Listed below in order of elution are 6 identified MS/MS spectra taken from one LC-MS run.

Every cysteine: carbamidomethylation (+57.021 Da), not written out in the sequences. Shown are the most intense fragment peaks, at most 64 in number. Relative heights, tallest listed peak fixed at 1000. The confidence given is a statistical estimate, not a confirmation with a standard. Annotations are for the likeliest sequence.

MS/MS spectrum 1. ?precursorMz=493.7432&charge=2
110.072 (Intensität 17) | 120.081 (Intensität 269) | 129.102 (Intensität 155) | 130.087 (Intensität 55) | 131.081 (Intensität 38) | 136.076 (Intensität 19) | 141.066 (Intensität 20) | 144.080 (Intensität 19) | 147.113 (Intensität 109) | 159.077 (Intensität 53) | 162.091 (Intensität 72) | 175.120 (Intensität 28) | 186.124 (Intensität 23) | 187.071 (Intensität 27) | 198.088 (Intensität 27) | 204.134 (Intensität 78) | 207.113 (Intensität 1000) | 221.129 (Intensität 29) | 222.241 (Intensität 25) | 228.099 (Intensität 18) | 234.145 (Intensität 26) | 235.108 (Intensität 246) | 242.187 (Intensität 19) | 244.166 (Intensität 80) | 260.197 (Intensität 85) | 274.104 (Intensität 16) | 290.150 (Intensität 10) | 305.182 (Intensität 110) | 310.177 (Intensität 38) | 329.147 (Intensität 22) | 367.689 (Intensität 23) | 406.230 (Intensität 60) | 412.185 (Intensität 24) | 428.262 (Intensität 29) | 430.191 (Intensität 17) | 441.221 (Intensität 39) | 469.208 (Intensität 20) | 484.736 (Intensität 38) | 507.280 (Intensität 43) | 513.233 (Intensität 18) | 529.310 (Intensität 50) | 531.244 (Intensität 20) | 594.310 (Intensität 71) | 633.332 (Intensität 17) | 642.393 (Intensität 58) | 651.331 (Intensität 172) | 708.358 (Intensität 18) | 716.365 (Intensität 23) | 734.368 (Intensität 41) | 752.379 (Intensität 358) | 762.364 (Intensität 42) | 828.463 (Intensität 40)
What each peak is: y1 +K = 147.113, y2 +G = 204.134, y3 +T = 305.182, y4 +T = 406.230, y5 +T = 507.280, y6 +S = 594.310, y7 +G = 651.331, y8 +T = 752.379, b2 +SF = 235.108, y1-H2O = 129.102, y1-NH3 = 130.087, y2-H2O = 186.124, y8-H2O = 734.368, y8-H2O++ = 367.689, y9-H2O++ = 441.221, a2 = 207.113, precursor-H2O++ = 484.736, int. TG-CO = 131.081, int. TG-H2O = 141.066, int. TG = 159.077, Imm-F = 120.081
Possible sequences:
1. SFTGSTTTGK (confidence 99%)
PTMs: none; Elemental formula: C41H67N11O17; Precursor neutral mass: 985.472 Da

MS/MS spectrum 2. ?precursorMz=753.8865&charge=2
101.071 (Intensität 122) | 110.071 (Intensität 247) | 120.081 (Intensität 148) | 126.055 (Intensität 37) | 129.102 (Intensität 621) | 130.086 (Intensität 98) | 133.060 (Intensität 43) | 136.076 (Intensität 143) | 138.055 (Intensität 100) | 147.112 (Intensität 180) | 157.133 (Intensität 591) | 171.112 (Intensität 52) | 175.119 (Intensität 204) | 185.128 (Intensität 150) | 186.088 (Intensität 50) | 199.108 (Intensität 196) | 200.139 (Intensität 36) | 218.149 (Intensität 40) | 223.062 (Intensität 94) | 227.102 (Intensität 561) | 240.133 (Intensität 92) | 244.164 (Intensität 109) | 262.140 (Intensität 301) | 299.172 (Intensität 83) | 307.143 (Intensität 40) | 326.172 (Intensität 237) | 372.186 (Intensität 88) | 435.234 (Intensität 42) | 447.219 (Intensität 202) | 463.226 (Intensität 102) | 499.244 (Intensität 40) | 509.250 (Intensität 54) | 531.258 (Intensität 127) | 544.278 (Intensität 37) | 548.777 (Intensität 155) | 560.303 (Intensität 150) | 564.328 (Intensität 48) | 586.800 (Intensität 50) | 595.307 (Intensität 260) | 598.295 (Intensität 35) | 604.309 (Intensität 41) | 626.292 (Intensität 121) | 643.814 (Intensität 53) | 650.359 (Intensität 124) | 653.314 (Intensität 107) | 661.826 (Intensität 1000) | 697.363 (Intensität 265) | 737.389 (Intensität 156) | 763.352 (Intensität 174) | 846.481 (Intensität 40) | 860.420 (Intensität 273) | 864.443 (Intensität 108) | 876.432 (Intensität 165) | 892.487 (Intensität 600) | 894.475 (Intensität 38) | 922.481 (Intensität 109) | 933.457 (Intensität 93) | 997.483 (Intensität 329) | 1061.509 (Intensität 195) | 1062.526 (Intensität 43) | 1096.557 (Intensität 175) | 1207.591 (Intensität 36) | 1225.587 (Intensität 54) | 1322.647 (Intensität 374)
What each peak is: y2 +KD = 262.140, y4 +GQ = 447.219, y5 +L = 560.303, y6 +H = 697.363, y7 +Y = 860.420, y8 +H = 997.483, y8++ = 499.244, y9 +V = 1096.557, y9++ = 548.777, y10 +E = 1225.587, y11 +P = 1322.647, y11++ = 661.826, b2 +AL = 185.128, y3-H2O = 372.186, y10-H2O = 1207.591, y11-NH3++ = 653.314, a2 = 157.133, int. LG = 171.112, int. GQ = 186.088, int. PE-CO = 199.108, int. PE = 227.102, int. LGQ = 299.172, int. PEV = 326.172, int. PEVH = 463.226, int. PEVHY = 626.292, int. PEVHYH = 763.352, Imm-Q = 101.071, Imm-H = 110.071, Imm-Y = 136.076
Possible sequences:
1. ALPEVHYHLGQKD (confidence 99%)
PTMs: none; Elemental formula: C68H103N19O20; Precursor neutral mass: 1505.758 Da

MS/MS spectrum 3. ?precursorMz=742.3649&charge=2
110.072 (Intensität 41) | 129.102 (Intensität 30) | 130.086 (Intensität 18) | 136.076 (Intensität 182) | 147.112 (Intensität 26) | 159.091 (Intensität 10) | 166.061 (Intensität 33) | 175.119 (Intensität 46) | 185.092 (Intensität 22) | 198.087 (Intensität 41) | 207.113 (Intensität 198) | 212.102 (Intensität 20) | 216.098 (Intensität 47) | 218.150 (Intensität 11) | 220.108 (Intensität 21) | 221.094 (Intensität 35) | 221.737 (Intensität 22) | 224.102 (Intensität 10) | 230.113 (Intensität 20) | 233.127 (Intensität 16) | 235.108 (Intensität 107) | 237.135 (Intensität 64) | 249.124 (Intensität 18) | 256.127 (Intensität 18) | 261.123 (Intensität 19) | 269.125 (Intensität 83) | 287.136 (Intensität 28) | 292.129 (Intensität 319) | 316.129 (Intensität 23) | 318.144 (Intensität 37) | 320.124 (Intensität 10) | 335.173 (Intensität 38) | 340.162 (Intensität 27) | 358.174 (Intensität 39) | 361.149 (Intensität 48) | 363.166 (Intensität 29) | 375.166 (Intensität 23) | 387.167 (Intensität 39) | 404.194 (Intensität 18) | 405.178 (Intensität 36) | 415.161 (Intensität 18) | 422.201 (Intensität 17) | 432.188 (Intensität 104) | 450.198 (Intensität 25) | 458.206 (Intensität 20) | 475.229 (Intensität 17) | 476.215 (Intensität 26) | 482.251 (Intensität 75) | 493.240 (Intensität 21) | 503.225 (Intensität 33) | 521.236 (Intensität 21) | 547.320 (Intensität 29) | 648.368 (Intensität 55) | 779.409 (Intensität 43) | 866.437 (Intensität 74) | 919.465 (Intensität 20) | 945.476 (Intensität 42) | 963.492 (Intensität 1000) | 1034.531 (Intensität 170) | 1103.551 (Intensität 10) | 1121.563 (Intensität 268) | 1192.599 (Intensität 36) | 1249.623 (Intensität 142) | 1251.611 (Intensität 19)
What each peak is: y1 +R = 175.119, y5 = 547.320, y6 +T = 648.368, y7 +M = 779.409, y8 +S = 866.437, y9 +P = 963.492, y9++ = 482.251, y10 +A = 1034.531, y11 +S = 1121.563, y12 +A = 1192.599, y13 +G = 1249.623, b2 +AY = 235.108, b3 +G = 292.129, b4 +A = 363.166, b5 +S = 450.198, b6 +A = 521.236, y9-H2O = 945.476, y11-H2O = 1103.551, b5-H2O = 432.188, b6-H2O = 503.225, a2 = 207.113, a4 = 335.173, a5 = 422.201, a6 = 493.240, int. PS = 185.092, int. GAS-H2O = 198.087, int. ASA-H2O = 212.102, int. GAS = 216.098, int. YG = 221.094, int. ASA = 230.113, int. SAP = 256.127, int. GASA = 287.136, int. APSM = 387.167, Imm-Y = 136.076
Possible sequences:
1. AYGASAPSMTSATLR (confidence 99%)
PTMs: none; Elemental formula: C62H102N18O22S; Precursor neutral mass: 1482.715 Da

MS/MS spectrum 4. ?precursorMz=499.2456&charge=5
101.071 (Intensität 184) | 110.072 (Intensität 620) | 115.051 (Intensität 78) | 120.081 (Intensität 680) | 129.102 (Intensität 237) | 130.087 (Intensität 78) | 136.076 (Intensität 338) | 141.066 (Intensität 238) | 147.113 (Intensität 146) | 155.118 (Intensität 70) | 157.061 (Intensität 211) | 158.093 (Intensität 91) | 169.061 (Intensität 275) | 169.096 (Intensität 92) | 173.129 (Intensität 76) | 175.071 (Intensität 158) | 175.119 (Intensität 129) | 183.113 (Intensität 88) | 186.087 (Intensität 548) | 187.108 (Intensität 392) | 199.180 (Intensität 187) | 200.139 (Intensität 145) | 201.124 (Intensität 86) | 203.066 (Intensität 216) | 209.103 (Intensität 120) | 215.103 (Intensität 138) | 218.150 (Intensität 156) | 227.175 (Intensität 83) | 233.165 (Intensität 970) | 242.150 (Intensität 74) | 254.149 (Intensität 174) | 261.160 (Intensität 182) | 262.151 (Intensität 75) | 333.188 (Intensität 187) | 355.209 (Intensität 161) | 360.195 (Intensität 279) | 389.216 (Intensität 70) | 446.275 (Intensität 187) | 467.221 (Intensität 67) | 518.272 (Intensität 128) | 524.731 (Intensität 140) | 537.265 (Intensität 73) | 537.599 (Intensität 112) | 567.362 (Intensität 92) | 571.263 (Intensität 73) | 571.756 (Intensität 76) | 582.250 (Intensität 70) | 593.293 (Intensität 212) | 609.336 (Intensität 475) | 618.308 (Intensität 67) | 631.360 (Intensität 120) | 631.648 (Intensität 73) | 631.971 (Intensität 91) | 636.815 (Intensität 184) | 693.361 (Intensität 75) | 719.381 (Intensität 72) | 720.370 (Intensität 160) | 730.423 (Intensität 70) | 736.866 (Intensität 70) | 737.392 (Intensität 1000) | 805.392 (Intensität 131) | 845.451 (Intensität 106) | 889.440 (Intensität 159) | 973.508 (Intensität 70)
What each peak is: y1 +K = 147.113, y2 +A = 218.150, y3 +H = 355.209, y4 +Y = 518.272, y5 +L = 631.360, y6 +V = 730.423, y7 +D = 845.451, y8 +Q = 973.508, y12++ = 736.866, y13++ +H = 805.392, y13+++ = 537.265, y15++ +PA = 889.440, y15+++ = 593.293, b2 +AN = 186.087, y1-H2O = 129.102, y1-NH3 = 130.087, y2-H2O = 200.139, y2-NH3 = 201.124, b2-NH3 = 169.061, a2 = 158.093, Imm-Q = 101.071, Imm-H = 110.072, Imm-Y = 136.076, y13+++ M+1 = 537.599
Possible sequences:
1. ANISDVDPAHAQHYQDVLYHAK (confidence 99%)
PTMs: none; Elemental formula: C110H162N32O35; Precursor neutral mass: 2491.192 Da

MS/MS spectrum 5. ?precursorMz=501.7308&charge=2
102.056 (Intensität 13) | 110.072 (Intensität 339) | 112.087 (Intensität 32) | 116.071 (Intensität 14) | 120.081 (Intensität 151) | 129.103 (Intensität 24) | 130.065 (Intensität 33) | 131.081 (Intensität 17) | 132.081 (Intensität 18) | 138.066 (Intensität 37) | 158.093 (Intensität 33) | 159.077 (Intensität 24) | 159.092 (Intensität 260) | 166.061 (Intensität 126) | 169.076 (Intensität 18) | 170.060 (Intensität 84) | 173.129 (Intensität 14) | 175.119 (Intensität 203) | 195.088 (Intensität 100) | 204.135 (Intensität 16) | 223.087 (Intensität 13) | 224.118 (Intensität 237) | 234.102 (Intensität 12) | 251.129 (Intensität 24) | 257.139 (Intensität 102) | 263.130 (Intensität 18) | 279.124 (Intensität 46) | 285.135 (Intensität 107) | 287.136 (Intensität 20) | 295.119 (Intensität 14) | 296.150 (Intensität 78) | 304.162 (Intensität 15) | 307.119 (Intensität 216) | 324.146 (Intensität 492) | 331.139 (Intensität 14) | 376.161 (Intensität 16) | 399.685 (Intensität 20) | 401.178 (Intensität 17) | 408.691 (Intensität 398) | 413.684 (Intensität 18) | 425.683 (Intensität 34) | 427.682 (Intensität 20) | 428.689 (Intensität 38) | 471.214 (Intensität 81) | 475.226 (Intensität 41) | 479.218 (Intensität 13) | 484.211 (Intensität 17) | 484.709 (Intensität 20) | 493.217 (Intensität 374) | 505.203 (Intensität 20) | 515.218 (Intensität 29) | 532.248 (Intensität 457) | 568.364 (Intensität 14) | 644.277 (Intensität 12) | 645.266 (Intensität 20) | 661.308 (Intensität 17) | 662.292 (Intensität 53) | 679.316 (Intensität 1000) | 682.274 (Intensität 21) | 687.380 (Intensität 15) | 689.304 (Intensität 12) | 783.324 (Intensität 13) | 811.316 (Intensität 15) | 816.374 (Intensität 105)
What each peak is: y1 +R = 175.119, y2 +E = 304.162, y4 +GN = 475.226, y5 +G = 532.248, y6 +F = 679.316, y7 +H = 816.374, y7++ = 408.691, b2 +WH = 324.146, b3 +F = 471.214, y1-NH3 = 158.093, y2-NH3 = 287.136, y3-NH3 = 401.178, y5-NH3 = 515.218, y6-H2O = 661.308, y6-NH3 = 662.292, y7-H2O++ = 399.685, b6-NH3 = 682.274, b7-NH3 = 811.316, a2 = 296.150, precursor-NH3++ = 493.217, int. HF-CO = 257.139, int. HF = 285.135, int. FGGN = 376.161, Imm-E = 102.056, Imm-H = 110.072, Imm-R-NH3 = 112.087, Imm-F = 120.081, Imm-W = 159.092
Possible sequences:
1. WHFGGNER (confidence 99%)
PTMs: none; Elemental formula: C45H59N15O12; Precursor neutral mass: 1001.447 Da

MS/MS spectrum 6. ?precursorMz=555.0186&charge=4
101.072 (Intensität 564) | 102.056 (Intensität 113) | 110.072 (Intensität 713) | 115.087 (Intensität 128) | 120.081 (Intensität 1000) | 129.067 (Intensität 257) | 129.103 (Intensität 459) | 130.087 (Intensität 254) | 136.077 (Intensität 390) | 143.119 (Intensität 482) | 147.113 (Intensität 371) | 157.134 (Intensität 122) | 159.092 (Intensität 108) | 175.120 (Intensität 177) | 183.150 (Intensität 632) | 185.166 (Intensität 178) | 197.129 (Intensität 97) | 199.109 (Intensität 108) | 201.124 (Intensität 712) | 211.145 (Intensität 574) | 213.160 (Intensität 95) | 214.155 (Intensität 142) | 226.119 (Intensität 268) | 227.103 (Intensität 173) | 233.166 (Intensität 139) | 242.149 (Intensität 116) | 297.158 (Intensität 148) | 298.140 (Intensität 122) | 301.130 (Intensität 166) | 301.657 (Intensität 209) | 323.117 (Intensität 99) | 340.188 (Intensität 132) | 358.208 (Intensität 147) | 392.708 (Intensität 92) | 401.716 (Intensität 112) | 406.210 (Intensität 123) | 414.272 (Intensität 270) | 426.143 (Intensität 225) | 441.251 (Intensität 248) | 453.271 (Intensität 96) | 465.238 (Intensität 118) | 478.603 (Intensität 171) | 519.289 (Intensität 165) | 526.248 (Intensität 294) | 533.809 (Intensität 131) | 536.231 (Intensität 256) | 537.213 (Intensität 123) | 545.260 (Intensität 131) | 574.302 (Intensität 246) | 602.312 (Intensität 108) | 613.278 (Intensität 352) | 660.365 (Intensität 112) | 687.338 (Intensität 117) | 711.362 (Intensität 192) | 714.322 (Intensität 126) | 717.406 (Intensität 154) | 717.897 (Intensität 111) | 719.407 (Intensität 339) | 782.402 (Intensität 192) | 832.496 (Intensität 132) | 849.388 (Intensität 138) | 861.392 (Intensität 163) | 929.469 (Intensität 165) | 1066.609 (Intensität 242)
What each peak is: y1 +K = 147.113, y4 +PGI = 414.272, y5 +C = 574.302, y6 +H = 711.362, y7 +A = 782.402, y8 +F = 929.469, y8++ = 465.238, y12++ = 687.338, b2 +GA = 129.067, b3 +L = 242.149, y1-H2O = 129.103, y1-NH3 = 130.087, a2 = 101.072, a3 = 214.155, int. PEA = 298.140, Imm-E = 102.056, Imm-H = 110.072, Imm-F = 120.081, Imm-Y = 136.077
Possible sequences:
1. GALYHSQSPEAFFAHCPGIK (confidence 90%)
PTMs: only the fixed ones; Elemental formula: C101H145N27O28S; Precursor neutral mass: 2216.045 Da

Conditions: Sample organism: Homo sapiens. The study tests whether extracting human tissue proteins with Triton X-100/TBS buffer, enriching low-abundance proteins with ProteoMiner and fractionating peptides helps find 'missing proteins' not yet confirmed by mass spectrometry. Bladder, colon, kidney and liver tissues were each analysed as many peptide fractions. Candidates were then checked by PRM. Conditions of this sample: material: liver tissue; method: LC-MS/MS, Q Exactive HF. The method of fragmentation was HCD.